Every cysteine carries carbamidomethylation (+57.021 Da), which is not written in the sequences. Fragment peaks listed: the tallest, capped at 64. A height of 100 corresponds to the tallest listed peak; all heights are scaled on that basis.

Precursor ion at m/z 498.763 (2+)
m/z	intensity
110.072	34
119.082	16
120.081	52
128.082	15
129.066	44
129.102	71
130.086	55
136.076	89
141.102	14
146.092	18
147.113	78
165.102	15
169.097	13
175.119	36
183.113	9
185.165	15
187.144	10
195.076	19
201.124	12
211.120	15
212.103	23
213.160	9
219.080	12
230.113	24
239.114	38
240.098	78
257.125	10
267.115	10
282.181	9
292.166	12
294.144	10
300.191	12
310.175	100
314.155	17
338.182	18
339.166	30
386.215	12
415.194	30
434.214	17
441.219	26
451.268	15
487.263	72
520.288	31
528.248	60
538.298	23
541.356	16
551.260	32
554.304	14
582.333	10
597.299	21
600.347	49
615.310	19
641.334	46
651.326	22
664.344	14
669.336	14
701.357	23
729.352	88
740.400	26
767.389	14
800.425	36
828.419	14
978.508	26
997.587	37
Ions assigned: 129.102 (y1-H2O) | 130.086 (y1-NH3) | 136.076 (imm. Y) | 147.113 (y1) | 239.114 (b2-H2O) | 240.098 (b2-NH3) | 257.125 (b2) | 282.181 (internal VLS-H2O) | 292.166 (y2-H2O) | 300.191 (internal VLS) | 310.175 (y2) | 338.182 (b3-H2O) | 339.166 (b3-NH3) | 441.219 (y3) | 451.268 (b4-H2O) | 528.248 (y4) | 538.298 (b5-H2O) | 641.334 (y5) | 669.336 (b6-H2O) | 740.400 (y6)
Matches:
#1 QQVLSMYK - very high, 99%
Modifications: none
Intensity explained: 44%
Backbone bonds with an ion: 6 of 7
Taxon: Spodoptera frugiperda
Observed mass: 995.511 Da
Residues the ladder does not order: none

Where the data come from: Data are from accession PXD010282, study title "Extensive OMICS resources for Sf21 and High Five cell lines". Species listed for the study: Spodoptera frugiperda and Trichoplusia ni. Sample conditions: strain: Sf21; material: cells; extract: tryptic peptides, high pH reversed-phase prefractionated; method: MaxQuant Andromeda peak list, HCD FTMS. Enzyme used for proteolysis: trypsin. Multiply charged fragments may be listed at their singly charged m/z, since the data were charge-deconvoluted.